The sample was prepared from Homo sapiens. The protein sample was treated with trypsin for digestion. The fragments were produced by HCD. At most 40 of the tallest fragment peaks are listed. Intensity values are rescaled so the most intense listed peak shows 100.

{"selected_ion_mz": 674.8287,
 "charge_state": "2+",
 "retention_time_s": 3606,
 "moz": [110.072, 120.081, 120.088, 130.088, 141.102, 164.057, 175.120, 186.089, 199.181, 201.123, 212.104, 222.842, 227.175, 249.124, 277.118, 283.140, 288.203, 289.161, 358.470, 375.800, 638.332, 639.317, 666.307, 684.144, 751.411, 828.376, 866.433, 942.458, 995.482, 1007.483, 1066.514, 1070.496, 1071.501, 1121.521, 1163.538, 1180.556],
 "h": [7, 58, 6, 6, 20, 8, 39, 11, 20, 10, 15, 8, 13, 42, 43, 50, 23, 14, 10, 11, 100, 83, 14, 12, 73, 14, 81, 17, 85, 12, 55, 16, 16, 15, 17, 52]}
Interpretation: APNAEDLSYVNR
Posterior probability: 0.99
PTMs: none
Precursor mass error: +0.7 ppm
Intensity explained: 67%
Bond coverage: 9 of 11
Species: Homo sapiens
Order not shown by the fragments: S8-V10
Interpreted peaks: 638.332: y5, 995.482: y8, 639.317: y11++, 866.433: y7, 751.411: y6, 1066.514: y9, 1180.556: y10, 283.140: b3, 175.120: y1, 141.102: a2, 1163.538: y10-NH3, 212.104: int. PN, 289.161: y2, 666.307: precursor-NH3++, 186.089: int. NA, 201.123: int. LS